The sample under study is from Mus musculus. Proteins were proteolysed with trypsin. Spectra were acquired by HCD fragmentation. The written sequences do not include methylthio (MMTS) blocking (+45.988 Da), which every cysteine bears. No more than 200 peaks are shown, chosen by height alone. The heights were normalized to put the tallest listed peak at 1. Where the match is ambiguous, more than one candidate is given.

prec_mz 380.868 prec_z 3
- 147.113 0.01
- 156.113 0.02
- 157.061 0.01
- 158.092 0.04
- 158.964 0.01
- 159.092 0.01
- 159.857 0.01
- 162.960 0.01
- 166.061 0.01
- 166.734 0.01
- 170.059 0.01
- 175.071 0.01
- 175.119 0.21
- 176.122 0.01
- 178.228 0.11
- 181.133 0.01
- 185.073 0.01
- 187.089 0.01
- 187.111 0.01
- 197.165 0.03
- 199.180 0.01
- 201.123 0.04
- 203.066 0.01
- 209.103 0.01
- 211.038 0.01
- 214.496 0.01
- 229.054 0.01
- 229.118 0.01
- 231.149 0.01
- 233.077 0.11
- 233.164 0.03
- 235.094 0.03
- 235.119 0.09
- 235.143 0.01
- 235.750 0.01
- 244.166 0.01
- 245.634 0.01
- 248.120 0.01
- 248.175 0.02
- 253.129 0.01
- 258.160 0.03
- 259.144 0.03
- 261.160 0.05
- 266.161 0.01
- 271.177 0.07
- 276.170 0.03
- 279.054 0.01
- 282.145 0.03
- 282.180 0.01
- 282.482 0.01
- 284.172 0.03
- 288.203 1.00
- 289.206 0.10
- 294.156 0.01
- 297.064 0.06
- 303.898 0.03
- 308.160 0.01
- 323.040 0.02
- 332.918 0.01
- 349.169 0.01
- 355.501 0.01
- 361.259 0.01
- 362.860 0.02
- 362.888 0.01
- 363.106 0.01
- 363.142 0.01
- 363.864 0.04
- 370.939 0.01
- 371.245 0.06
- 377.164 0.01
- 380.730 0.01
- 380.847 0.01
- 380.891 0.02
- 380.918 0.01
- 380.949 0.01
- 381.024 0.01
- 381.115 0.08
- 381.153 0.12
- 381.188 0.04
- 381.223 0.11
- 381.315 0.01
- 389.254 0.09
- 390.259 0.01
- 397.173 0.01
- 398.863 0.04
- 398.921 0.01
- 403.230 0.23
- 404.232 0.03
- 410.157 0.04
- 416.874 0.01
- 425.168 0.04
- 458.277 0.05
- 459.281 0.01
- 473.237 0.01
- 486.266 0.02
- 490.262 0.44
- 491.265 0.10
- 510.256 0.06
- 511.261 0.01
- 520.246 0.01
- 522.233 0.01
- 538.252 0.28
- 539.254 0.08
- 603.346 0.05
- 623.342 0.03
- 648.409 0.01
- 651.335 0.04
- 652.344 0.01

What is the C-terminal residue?
Arginine (R)

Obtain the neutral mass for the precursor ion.
The m/z less the proton mass (1.00728), all multiplied by 3, is 1139.582 Da.

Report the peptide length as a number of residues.
Its length is 9 residues.

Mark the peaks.
y1-NH3 at 158.09, int(SD-CO) at 175.07, y1 at 175.12, y1 isotope at 176.12, int(IS) at 201.12, int(SD) at 203.07, int(DL) at 229.12, int(FI-CO) at 233.16, y4++ at 245.63, a2 at 248.18, b2-H2O at 258.16, b2-NH3 at 259.14, int(FI) at 261.16, y2-NH3 at 271.18, b2 at 276.17, y2 at 288.20, y2 isotope at 289.21, a3 at 361.26, b3-H2O at 371.25, b3 at 389.25, b3 isotope at 390.26, y3 at 403.23, y3 isotope at 404.23, int(FIC) at 410.16, y4-NH3 at 473.24, y4 at 490.26, y4 isotope at 491.27, a4 at 510.26, a4 isotope at 511.26, b4-H2O at 520.25, b4 at 538.25, b4 isotope at 539.25, y5 at 603.35, a5 at 623.34, b5 at 651.34, b5 isotope at 652.34

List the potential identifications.
1) KFICISDLR - confident